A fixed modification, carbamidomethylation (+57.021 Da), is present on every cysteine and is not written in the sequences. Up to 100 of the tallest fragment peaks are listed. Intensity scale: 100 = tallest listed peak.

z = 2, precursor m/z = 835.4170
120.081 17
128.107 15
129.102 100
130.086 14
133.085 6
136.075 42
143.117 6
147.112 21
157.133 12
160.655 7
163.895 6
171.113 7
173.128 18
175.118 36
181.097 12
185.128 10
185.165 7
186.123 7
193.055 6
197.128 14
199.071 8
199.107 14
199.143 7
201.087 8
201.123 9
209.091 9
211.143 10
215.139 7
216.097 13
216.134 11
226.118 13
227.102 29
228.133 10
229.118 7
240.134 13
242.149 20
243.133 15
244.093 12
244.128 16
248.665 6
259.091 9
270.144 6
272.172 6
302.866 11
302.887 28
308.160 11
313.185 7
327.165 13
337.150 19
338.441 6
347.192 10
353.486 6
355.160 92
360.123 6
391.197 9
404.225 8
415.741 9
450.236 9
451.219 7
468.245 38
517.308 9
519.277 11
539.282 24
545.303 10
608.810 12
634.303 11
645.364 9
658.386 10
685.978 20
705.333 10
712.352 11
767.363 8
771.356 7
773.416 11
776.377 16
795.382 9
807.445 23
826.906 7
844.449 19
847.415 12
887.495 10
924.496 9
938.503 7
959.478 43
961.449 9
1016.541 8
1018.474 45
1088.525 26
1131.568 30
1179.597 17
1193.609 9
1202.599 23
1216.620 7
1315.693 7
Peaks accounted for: 129.102 -> y1-H2O+, 130.086 -> y1-NH3+, 147.112 -> y1+, 199.107 -> a2+, 201.123 -> y2-NH3+, 209.091 -> b2-H2O+, 227.102 -> b2+, 242.149 -> internal ALG, 313.185 -> internal AQL, 327.165 -> a3+, 337.150 -> b3-H2O+, 347.192 -> y3+, 355.160 -> b3+, 450.236 -> b4-H2O+, 451.219 -> b4-NH3+, 468.245 -> b4+, 519.277 -> y5+, 539.282 -> b5+, 634.303 -> y6+, 705.333 -> y7+, 776.377 -> y8+, 826.906 -> precursor-NH3++, 847.415 -> y9+, 961.449 -> y10+, 1018.474 -> y11+, 1131.568 -> y12+, 1202.599 -> y13+, 1315.693 -> y14+
Sequence: (+26)-EAQLALGNAAADATEAK (prob. 0.90)
Monoisotopic mass: 1668.8319 Da | Precursor error: -7.4 ppm | Bond coverage: 13 of 16 | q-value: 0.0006 | Species: Mus musculus | Observed mass: 1668.819 Da | Order not shown by the fragments: E1-A2, A13-T14, E15-A16

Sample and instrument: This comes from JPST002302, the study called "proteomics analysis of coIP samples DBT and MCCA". The analysed material came from Mus musculus. The sample: genotype: wild type; treatment: anti-MCCA antibody pull-down. The protease used was trypsin. The measurements used Q Exactive as the mass spectrometer and HCD for fragmentation.